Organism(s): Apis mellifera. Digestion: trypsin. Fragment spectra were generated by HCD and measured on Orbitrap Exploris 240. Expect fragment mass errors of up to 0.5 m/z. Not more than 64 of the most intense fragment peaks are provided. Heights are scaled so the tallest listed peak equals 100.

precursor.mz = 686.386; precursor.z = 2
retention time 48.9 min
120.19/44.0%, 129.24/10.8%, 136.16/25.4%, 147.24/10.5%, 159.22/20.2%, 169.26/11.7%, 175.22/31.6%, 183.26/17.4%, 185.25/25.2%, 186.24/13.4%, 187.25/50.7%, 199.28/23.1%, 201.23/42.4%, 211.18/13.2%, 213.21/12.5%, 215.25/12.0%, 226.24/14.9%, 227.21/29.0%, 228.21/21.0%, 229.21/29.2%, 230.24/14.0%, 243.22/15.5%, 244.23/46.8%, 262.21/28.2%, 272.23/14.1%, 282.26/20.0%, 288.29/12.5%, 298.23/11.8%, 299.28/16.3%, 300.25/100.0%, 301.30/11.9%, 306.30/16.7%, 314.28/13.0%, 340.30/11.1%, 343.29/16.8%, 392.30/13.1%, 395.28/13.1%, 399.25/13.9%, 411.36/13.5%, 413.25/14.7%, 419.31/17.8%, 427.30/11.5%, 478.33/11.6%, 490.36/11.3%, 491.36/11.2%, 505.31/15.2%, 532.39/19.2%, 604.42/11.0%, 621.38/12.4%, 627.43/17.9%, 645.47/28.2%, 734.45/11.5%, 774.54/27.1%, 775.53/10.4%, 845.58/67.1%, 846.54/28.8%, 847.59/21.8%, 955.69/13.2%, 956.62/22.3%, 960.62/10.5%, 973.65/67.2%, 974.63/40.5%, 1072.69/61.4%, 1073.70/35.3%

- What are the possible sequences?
  1) DAIVQAELLIMR (99%)

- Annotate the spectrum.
  159.22	a2
175.22	y1
187.25	b2
272.23	a3
282.26	b3-H2O
288.29	y2-H2O
300.25	b3
306.30	y2
399.25	b4
419.31	y3
532.39	y4
627.43	y5-H2O
645.47	y5
774.54	y6
775.53	y6 iso1
845.58	y7
846.54	y7 iso1
956.62	y8-NH3
973.65	y8
974.63	y8 iso1
1072.69	y9
1073.70	y9 iso1